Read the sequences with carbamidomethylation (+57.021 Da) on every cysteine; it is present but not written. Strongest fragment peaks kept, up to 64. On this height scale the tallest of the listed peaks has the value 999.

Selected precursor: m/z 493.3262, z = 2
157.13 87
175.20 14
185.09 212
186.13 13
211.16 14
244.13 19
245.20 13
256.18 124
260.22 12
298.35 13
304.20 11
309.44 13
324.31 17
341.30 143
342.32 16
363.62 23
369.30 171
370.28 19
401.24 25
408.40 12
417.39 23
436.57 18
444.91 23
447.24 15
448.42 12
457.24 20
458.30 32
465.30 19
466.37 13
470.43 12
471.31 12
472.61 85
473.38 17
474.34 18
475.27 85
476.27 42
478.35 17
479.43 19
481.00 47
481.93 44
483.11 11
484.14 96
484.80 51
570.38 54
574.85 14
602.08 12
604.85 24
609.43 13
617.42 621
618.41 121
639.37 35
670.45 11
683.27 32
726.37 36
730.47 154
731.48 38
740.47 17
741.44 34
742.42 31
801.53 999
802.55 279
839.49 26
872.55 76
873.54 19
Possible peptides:
* LAALPFILK, probability 99%
Modifications: none
Theoretical neutral mass: 984.6372 Da
Mass error: +0.7 ppm
Explained intensity: 75%
Bond coverage: 6 of 8
Observed mass: 984.638 Da
Order not fixed by the main ion series: P5-I7
Fragment matches:
617.42  y5
730.47  y6
801.53  y7
401.24  y7(2+)
872.55  y8
185.09  b2
256.18  b3
369.30  b4
726.37  b7
839.49  b8
157.13  a2
341.30  a4
484.14  precursor-18(2+)
370.28  b4 13C
618.41  y5 13C
731.48  y6 13C
802.55  y7 13C
873.54  y8 13C

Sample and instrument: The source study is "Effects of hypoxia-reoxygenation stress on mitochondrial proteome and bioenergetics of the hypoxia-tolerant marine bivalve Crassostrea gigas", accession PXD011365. Organism: Magallana gigas. Sample details: material: gill mitochondria; extract: phosphoprotein-enriched mitochondrial proteins. Enzyme used for proteolysis: trypsin. Expect fragment mass errors of up to 0.5 m/z.